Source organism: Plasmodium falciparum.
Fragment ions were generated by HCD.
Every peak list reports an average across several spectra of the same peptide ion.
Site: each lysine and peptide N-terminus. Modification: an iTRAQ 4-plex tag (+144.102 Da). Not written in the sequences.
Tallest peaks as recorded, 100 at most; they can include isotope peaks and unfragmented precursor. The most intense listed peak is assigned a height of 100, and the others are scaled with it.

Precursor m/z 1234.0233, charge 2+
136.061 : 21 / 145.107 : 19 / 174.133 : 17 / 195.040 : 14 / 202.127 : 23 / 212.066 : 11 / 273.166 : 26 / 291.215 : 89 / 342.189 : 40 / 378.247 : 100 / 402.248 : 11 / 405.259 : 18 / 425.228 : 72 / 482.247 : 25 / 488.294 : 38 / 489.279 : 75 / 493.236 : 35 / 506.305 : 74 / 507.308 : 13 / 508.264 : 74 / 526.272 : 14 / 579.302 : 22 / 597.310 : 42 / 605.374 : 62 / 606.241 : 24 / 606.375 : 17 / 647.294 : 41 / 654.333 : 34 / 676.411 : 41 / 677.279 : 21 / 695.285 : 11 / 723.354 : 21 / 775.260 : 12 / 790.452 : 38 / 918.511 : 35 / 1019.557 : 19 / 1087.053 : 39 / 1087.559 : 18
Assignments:
* 291.215 = y1 +K
* 378.247 = y2 +S
* 506.305 = y3 +Q
* 605.374 = y4 +V
* 676.411 = y5 +A
* 790.452 = y6 +N
* 918.511 = y8 +GA
* 1019.557 = y9 +T
* 202.127 = b1 +G
* 273.166 = b2 +A
* 488.294 = y3-H2O
* 489.279 = y3-NH3
* 342.189 = b3-H3PO4
* 695.285 = b6-H3PO4
* 775.260 = b6-H2O
* 174.133 = a1
* 145.107 = cleaved tag
* 507.308 = y3 13C
* 606.375 = y4 13C
ID: GAS(ph)TT(ph)AGS(ph)TTGATTGANAVQSK - outside chance, 15%; or GAS(ph)T(ph)TAGS(ph)TTGATTGANAVQSK - outside chance, 15%; or GAS(ph)TT(ph)AGSTTGAT(ph)TGANAVQSK - outside chance, 5%; or GAS(ph)TT(ph)AGSTT(ph)GATTGANAVQSK - outside chance, 5%